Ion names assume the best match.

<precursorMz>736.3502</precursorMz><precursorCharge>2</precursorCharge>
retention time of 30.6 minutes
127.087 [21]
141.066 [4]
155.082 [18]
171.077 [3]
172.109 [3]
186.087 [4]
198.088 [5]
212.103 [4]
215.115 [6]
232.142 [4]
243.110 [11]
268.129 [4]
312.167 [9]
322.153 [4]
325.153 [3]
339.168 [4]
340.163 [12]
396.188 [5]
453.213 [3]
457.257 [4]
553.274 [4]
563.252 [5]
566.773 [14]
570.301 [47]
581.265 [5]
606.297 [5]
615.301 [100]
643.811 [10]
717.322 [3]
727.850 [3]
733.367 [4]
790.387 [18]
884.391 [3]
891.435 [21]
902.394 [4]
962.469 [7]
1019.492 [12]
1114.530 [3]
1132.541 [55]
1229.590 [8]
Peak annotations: no ion series assigned
Peptide call: none found
Neutral mass: 1470.686 Da

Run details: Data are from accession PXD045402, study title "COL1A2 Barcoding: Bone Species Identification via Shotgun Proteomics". Sample conditions: material: bone; organism: Xiphias gladius (swordfish); extract: EDTA-decalcified, heat-gelatinized collagen, trypsin digest. Digestion was done with trypsin. The measurements used Q Exactive as the mass spectrometer and HCD for fragmentation.